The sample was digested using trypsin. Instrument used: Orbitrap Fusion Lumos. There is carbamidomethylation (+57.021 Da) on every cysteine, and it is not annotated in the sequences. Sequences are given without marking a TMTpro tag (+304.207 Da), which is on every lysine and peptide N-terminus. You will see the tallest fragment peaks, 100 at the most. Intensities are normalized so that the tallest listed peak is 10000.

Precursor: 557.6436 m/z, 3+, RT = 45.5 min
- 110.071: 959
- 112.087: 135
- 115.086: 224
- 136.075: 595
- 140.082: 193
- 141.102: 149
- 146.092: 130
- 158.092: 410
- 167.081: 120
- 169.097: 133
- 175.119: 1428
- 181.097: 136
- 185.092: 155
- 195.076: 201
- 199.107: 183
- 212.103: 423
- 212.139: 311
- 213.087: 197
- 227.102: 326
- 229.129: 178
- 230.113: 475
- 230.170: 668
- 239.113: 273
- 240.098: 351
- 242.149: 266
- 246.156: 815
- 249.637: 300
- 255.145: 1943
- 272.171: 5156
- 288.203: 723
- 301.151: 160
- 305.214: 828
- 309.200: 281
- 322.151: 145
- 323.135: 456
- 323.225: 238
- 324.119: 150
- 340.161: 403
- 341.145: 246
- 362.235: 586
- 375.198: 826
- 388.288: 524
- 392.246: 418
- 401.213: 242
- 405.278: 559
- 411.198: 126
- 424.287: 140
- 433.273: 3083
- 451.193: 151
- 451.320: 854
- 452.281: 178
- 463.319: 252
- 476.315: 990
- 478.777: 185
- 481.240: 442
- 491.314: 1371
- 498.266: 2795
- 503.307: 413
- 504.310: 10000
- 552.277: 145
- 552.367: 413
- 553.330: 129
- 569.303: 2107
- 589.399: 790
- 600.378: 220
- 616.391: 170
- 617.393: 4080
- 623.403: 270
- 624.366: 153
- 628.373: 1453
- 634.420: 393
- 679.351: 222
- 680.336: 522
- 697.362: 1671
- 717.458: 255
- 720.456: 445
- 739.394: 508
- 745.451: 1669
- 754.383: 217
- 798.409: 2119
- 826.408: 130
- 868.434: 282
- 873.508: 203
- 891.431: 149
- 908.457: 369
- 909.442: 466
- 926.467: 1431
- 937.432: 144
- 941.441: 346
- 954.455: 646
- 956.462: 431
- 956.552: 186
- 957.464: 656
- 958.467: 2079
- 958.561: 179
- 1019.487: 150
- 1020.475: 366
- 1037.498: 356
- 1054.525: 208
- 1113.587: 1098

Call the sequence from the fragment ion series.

For precursor m/z 557.6436 and charge 3+: neutral mass 1669.909 Da.

y ladder as read from the C-terminus, with water plus a proton (19.018) as the base:
y1 175.119: +156.101 = R
y2 272.171: +97.052 = P
y3 401.213: +129.042 = E
y4 498.266: +97.053 = P
y5 569.303: +71.037 = A
y6 697.362: +128.059 = Q
y7 798.409: +101.047 = T
y8 926.467: +128.058 = Q
y9 1054.525: +128.058 = Q
What is left from the last y ion to MH+: 616.39 = perhaps R + R, after taking off the terminal +304.21

The b series goes from the N-terminus, and its starting value is a proton (1.007):
b1 362.235: +361.228 = G with the terminal +304.21
b2 433.273: +71.038 = A
b3 504.310: +71.037 = A
b4 617.393: +113.083 = L/I
b5 745.451: +128.058 = Q
b6 873.508: +128.057 = Q

Match = GAALQQTQAPEPR, mass (calc.) = 1669.907 Da. The steps do not tell L from I, so the letters chosen there are not shown by the ladders.

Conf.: 99%
What each peak is: 112.09 immonium R-NH3, 141.10 AP-CO internal, 158.09 y1-NH3, 169.10 AP internal, 175.12 y1, 199.11 PE-CO internal, 212.10 QT-H2O internal, 227.10 PE internal, 230.11 QT internal, 242.15 LQ internal, 249.64 y4^2+, 255.15 y2-NH3, 272.17 y2, 301.15 TQA internal, 305.21 tag ion, 362.24 b1, 401.21 y3, 405.28 a2, 433.27 b2, 476.32 a3, 481.24 y4-NH3, 498.27 y4, 504.31 b3, 552.28 y5-NH3, 569.30 y5, 589.40 a4, 617.39 b4, 679.35 y6-H2O, 680.34 y6-NH3, 697.36 y6, 717.46 a5, 745.45 b5, 798.41 y7, 873.51 b6, 908.46 y8-H2O, 909.44 y8-NH3, 926.47 y8, 956.55 b7-H2O, 1037.50 y9-NH3, 1054.53 y9
Further peaks fit a co-eluting peptide: FTADEAR, 2+, precursor 557.30. Ions: 246.16 y2, 375.20 y3, 553.33 b2, 624.37 b3, 739.39 b4, 868.43 b5